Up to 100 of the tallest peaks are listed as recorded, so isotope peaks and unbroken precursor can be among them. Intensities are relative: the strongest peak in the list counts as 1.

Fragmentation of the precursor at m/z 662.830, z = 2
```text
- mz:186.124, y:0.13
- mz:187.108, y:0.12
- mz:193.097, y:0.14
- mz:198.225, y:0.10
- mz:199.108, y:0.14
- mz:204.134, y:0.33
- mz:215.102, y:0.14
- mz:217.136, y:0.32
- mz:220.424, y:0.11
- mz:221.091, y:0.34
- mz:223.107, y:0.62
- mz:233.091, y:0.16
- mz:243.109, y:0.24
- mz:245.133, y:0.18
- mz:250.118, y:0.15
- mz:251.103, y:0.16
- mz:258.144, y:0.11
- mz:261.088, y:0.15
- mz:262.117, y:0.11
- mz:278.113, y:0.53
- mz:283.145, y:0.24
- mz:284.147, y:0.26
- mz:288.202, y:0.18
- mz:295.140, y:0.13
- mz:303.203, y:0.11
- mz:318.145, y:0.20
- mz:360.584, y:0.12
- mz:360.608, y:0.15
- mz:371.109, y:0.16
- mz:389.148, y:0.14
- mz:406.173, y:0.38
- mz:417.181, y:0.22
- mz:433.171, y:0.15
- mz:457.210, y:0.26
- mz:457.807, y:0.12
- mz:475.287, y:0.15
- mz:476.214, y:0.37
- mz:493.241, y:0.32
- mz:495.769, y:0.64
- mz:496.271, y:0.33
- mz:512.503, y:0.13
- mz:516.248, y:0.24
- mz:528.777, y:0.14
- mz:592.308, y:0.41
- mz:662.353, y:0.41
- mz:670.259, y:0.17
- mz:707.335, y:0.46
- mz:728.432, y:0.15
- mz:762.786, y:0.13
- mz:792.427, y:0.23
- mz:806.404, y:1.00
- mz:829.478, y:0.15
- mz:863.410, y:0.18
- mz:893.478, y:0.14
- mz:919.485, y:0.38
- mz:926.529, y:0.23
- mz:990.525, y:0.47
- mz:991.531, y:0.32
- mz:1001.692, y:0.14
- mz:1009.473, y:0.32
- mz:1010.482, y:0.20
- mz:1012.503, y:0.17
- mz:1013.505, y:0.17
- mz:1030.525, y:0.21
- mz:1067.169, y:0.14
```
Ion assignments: y3+ +W(diox)QK = 493.241, y4+ +V = 592.308, y5+ +D = 707.335, y6+ +V = 806.404, y7+ +I = 919.485, b2+ +YN = 278.113, b3+ +Q = 406.173, y2-NH3+ = 258.144, y3-NH3+ = 476.214, y8-NH3+ = 1030.525, b2-NH3+ = 261.088, b3-NH3+ = 389.148, a2+ = 250.118, int. DVW(diox) = 433.171
Ranking:
#1 YNQIVDVW(diox)QK - 90%
Modifications: dioxidation on W8
Formula: C60H89N15O19
Calculated monoisotopic mass: 1323.6459 Da
Explained intensity: 31%
From protein: DNA-directed RNA polymerase subunit beta' (rpoC, Q8KG14)
Location: 737-746
Taxon: Chlorobaculum tepidum
Order taken from the database: Y1-N2, W8-K10

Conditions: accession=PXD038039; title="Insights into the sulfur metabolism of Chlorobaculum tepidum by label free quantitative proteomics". The sample is from Chlorobaculum tepidum TLS. Experimental condition: material: whole cell lysate; time: 40 hours post incubation. The peptides result from digestion with trypsin. Fragmentation method: HCD.